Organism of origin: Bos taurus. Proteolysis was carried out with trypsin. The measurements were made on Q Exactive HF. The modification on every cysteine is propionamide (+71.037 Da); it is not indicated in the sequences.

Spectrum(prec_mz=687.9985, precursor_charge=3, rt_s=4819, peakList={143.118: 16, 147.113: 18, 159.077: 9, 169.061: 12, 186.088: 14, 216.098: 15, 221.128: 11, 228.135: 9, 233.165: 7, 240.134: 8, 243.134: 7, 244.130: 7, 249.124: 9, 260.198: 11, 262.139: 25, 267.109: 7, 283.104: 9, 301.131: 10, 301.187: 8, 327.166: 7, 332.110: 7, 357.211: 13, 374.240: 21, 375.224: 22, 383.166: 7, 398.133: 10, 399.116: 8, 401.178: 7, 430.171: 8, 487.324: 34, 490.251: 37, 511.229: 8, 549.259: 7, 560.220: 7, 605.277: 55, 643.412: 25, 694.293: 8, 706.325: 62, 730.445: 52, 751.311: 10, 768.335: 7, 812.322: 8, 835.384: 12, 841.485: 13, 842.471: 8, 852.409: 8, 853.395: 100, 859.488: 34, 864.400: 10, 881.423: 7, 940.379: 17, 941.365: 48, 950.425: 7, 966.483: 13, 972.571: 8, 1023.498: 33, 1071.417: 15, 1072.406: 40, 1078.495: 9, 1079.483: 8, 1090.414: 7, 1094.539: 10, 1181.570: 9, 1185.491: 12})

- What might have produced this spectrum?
  ANNTFYGLSAGIFTN[Deamidated]DIDK
Assignment confidence: near certain, 99%
Other contenders: -

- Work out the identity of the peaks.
  147.11 [y1] | 159.08 [internal SA] | 169.06 [b2-NH3] | 186.09 [b2] | 216.10 [internal NT] | 221.13 [internal TF-CO] | 244.13 [y2-H2O] | 249.12 [internal TF] | 262.14 [y2] | 283.10 [b3-NH3] | 332.11 [internal TN[Deamidated]D] | 357.21 [y3-H2O] | 375.22 [y3] | 383.17 [b4-H2O] | 401.18 [b4] | 490.25 [y4] | 605.28 [y5] | 706.33 [y6] | 751.31 [b7-NH3] | 768.34 [b7] | 835.38 [y7-H2O] | 853.40 [y7] | 881.42 [b8] | 966.48 [y8] | 1023.50 [y9] | 1078.50 [b11-H2O] | 1079.48 [b11-NH3] | 1094.54 [y10] | 1181.57 [y11]

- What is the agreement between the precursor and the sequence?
  Compared with the calculated m/z (687.9970), the error amounts to +2.2 ppm.

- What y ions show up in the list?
  y1, y2, y3, y4, y5, y6, y7, y8, y9, y10 and y11.